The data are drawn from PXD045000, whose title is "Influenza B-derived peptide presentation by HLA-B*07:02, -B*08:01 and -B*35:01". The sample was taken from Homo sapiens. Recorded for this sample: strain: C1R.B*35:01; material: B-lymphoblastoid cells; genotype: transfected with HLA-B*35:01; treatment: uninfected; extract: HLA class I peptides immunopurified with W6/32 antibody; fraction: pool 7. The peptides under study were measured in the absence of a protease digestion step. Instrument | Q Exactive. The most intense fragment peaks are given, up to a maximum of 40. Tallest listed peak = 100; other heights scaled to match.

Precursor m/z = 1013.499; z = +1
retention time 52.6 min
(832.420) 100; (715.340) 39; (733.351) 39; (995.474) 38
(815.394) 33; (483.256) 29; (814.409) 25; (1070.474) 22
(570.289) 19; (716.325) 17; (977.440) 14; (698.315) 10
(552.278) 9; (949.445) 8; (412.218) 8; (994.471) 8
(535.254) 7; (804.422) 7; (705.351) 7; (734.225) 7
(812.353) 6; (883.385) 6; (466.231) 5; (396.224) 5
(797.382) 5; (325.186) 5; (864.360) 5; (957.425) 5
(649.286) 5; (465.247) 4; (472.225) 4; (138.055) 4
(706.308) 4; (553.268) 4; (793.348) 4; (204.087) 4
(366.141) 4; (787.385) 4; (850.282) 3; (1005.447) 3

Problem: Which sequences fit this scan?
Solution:
* SPLNASYVY (secure, 99%)

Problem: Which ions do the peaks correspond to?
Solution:
m/z 832.420: b8
m/z 715.340: b7-H2O
m/z 733.351: b7
m/z 995.474: parent-H2O
m/z 815.394: b8-NH3
m/z 483.256: b5
m/z 814.409: b8-H2O
m/z 570.289: b6
m/z 716.325: y6
m/z 698.315: y6-H2O
m/z 552.278: b6-H2O
m/z 412.218: b4
m/z 804.422: a8
m/z 705.351: a7
m/z 466.231: b5-NH3
m/z 396.224: internal-PLNA
m/z 325.186: internal-PLN
m/z 465.247: b5-H2O

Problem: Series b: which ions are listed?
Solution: b4, b5, b6, b7 and b8.

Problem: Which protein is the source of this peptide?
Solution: Probable ATP-dependent RNA helicase DDX59 (DDX59, Q5T1V6), residues 160 to 168.

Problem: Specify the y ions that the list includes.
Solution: y6.

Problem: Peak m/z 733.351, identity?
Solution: At m/z 733.351 the ion is b7, which denotes the first 7 residues (SPLNASY), charge 1+.